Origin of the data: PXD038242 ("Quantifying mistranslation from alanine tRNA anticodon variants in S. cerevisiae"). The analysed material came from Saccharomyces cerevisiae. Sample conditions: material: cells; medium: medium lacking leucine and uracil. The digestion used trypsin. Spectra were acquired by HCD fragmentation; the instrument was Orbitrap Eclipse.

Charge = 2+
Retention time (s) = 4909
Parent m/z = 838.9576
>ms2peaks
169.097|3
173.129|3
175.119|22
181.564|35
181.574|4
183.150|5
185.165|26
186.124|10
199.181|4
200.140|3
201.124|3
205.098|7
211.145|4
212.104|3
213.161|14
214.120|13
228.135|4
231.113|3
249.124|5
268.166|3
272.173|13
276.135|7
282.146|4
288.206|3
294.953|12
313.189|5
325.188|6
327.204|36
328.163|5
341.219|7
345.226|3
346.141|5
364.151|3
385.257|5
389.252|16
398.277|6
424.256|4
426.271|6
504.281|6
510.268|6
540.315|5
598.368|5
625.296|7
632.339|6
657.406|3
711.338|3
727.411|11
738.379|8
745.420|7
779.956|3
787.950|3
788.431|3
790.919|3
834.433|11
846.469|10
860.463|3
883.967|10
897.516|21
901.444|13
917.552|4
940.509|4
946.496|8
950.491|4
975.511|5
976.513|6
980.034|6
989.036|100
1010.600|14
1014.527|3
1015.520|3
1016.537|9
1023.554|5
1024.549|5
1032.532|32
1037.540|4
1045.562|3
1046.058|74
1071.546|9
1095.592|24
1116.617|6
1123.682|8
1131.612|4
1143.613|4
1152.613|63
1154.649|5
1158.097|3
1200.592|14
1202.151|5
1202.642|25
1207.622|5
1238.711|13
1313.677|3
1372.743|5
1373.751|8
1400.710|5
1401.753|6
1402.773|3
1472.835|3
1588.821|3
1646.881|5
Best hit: FGAYDLLK[+42.0106]ENVIPR
Confidence: 90%
Molecular formula: C78H121N19O22; Theoretical neutral mass: 1675.8934 Da; Matched intensity: 13%; Protein match: Mitochondrial dicarboxylate transporter (DIC1, Q06143); Position in protein: 86-99; Precursor neutral mass: 1675.901 Da
Peak assignments: 175.119 (y1); 897.516 (y7); 1010.600 (y8); 272.173 (y2); 1238.711 (y10); 727.411 (y6); 1123.682 (y9); 276.135 (b3); 205.098 (b2); 385.257 (y3); 598.368 (y5); 950.491 (b8)